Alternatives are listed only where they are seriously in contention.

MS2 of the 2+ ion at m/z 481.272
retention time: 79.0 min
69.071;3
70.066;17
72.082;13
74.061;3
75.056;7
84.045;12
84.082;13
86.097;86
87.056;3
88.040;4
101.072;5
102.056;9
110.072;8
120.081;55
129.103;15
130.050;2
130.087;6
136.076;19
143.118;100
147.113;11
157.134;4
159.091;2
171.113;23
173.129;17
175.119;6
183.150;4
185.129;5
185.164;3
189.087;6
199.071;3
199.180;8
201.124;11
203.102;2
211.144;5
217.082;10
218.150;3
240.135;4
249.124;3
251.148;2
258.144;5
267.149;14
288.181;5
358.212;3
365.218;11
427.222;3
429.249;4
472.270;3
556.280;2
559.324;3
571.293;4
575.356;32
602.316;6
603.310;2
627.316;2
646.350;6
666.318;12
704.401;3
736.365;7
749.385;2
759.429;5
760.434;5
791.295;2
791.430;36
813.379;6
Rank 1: GISEPIFAK (confidence 99%)
Mods: none; Molecular formula: C45H72N10O13; Cleavages seen: 6 of 8; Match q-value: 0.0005
Fragment assignments: 70.07: imm. P; 84.05: imm. E-H2O; 84.08: imm. K-NH3; 86.10: imm. L/I; 102.06: imm. E; 120.08: imm. F; 129.10: y1-H2O; 130.09: y1-NH3; 143.12: a2; 147.11: y1; 171.11: b2; 183.15: PI-CO internal; 189.09: SE-CO internal; 199.07: SE-H2O internal; 201.12: y2-NH3; 211.14: PI internal; 217.08: SE internal; 218.15: y2; 240.14: b3-H2O; 258.14: b3; 288.18: y5(2+); 358.21: PIF internal; 365.22: y3; 427.22: ISEP internal; 429.25: PIFA internal; 472.27: precursor-H2O(2+); 575.36: y5; 704.40: y6; 791.43: y7

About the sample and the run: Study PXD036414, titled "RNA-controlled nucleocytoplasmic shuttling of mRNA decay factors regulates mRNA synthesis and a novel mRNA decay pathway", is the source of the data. Sample organism: Saccharomyces cerevisiae. Conditions of this sample: treatment: anti-FLAG pull-down (bait Xrn1-FLAG); extract: SDS-PAGE in-gel tryptic digest. Protease used: trypsin. Fragmentation: HCD; instrument: Q Exactive.